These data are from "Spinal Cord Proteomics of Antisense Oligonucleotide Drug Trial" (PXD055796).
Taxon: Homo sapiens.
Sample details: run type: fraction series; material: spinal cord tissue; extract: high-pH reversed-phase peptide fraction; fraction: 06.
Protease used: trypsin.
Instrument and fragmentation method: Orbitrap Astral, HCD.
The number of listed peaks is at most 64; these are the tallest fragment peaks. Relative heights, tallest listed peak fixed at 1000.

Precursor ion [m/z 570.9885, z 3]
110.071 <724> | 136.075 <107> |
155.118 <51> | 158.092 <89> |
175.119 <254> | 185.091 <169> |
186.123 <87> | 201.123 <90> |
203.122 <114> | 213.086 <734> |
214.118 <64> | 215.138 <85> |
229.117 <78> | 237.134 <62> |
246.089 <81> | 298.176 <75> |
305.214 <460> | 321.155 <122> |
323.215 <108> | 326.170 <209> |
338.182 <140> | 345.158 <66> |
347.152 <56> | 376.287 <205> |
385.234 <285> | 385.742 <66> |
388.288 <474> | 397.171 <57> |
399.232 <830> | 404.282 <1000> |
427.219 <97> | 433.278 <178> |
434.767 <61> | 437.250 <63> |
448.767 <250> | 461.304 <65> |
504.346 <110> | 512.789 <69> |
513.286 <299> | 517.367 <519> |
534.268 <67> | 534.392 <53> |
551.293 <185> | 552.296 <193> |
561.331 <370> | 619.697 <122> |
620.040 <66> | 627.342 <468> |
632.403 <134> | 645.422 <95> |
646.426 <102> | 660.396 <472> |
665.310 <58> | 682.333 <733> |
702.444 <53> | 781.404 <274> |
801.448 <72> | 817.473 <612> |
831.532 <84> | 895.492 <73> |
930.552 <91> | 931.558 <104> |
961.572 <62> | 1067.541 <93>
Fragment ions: y1 = 175.119, y2 = 338.182, y3 = 437.250, y4 = 551.293, y5 = 682.333, y6 = 781.404, b1 = 404.282, b2 = 517.367, b3 = 645.422, b4 = 702.444, b5 = 817.473, b6 = 930.552, y1-17 = 158.092, y2-17 = 321.155, y4-17 = 534.268, y5-17 = 665.310, a1 = 376.287, int VMN = 345.158, imm Y = 136.075, intact tag = 305.214, b6+i = 931.558
Suggested sequence: (tmtpro)-VLQGDLVMNVYR, 0.99
Mods: a TMTpro tag on the N-terminus
Molecular formula: C70[13C]7H128N18[15N]2O21S
Calculated monoisotopic mass: 1709.9459 Da
Error: -1.3 ppm
Matched intensity: 40%
Bonds covered: 11 of 11
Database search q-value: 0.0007
Protein's organism: Homo sapiens
Residues whose order the peaks leave open: none